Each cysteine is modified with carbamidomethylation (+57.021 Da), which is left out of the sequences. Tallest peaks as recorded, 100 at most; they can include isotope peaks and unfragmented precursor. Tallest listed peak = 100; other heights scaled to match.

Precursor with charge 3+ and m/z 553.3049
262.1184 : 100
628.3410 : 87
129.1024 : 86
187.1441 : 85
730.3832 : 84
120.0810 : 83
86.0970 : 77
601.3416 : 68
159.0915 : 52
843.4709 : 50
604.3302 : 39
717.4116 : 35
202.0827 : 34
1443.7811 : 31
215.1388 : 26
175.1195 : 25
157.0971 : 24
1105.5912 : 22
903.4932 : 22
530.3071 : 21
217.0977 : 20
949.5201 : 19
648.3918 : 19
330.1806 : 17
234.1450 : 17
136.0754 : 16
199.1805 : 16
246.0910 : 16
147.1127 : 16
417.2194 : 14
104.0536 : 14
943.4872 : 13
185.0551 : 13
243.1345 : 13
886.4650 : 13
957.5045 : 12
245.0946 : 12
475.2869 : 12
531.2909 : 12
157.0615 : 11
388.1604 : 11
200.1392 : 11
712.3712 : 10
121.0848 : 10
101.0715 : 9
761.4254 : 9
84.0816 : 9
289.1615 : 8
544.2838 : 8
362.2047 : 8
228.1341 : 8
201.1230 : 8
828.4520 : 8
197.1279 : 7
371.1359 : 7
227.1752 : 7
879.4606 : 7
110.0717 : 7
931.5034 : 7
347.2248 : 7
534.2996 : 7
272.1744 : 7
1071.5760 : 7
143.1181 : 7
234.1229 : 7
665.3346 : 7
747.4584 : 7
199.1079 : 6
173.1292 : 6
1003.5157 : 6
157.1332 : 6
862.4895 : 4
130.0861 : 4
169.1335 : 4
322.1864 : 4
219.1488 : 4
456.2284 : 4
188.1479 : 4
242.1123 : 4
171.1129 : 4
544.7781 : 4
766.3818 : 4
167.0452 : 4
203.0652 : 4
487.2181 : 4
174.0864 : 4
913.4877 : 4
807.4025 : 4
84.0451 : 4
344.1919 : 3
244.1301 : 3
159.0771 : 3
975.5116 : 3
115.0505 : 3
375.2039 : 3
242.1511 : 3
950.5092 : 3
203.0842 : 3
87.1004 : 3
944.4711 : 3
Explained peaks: 175.1195 y1+ +R; 531.2909 y4+ +NIE; 628.3410 y5+ +P; 828.4520 y7+ +TV; 943.4872 y8+ +D; 1071.5760 y9+ +K; 1443.7811 y13+; 215.1388 b2+ +TL; 931.5034 b9+; 197.1279 b2-H2O+; 913.4877 b9-H2O+; 187.1441 a2+; 84.0451 E-H2O immonium; 84.0816 K-NH3 immonium; 86.0970 L/I immonium; 87.1004 L/I immonium isotope; 188.1479 a2+ isotope
ID: TLSATLKDTVPNIER - 99%
Modified residues: none
Chemical formula: C71H124N20O25
Calculated monoisotopic mass: 1656.9046 Da
Precursor mass error: -7.1 ppm
Observed mass: 1656.893 Da

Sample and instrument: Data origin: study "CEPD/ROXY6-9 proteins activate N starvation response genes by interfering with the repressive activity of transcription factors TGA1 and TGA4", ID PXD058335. Source organism: Arabidopsis thaliana. Sample conditions: strain: Col-0; material: root; treatment: biotin 150 µM, 1 h; extract: streptavidin pull-down of biotinylated proteins. Protein cleavage by trypsin. Instrument: Q Exactive HF. The software merged each recognised isotope cluster into one peak at charge 1.